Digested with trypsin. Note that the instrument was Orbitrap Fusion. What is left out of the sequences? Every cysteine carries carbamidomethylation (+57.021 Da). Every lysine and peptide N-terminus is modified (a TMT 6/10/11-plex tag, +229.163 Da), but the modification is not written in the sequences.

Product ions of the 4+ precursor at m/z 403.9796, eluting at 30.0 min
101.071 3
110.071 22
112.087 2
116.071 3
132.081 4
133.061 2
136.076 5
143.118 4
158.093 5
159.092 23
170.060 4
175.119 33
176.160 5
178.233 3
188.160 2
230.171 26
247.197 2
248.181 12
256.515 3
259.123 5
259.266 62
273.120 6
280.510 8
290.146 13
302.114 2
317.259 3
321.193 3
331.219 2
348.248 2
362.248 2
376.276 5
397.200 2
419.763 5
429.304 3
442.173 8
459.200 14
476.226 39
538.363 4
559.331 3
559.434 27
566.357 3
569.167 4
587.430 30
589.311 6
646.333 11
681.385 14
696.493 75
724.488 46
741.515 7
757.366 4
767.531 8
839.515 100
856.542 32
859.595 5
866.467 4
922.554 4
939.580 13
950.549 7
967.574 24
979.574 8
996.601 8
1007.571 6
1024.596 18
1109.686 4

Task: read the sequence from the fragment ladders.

A neutral mass of 1611.889 Da follows from the precursor at m/z 403.9796 with charge 4+.

In the y series, reading runs from the C-terminus and begins at water plus a proton (19.018):
y1 175.119: +156.101 = R
y2 290.146: +115.027 = D
y3 476.226: +186.080 = W
y4 589.311: +113.085 = L/I
y5 646.333: +57.022 = G
MH+ exceeds the last y ion by 966.56, corresponding to a gap, not read here

b ions, from the N-terminus, starting at a proton (1.007):
b1 587.430: +586.423 = K(+229.16) with the terminal +229.16
b2 724.488: +137.058 = H
b3 839.515: +115.027 = D
b4 967.574: +128.059 = Q
b5 1024.596: +57.022 = G

Sequence matched: KHDQGLWDR (theoretical mass 1611.889 Da). Caveat: nothing in these steps tells L from I.

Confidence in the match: 99%
Matched peaks:
imm. Q 101.071
imm. H 110.071
imm. R-NH3 112.087
y1-NH3 158.093
imm. W 159.092
y1 175.119
whole tag 230.171
y2-NH3 273.120
b3 3+ 280.510
y2 290.146
internal WD 302.114
y3-NH3 459.200
y3 476.226
a1 559.434
b1 587.430
y4 589.311
y5 646.333
a2 696.493
b2 724.488
y6-NH3 757.366
b3 839.515
a4 939.580
b4-NH3 950.549
b4 967.574
a5 996.601
b5-NH3 1007.571
b5 1024.596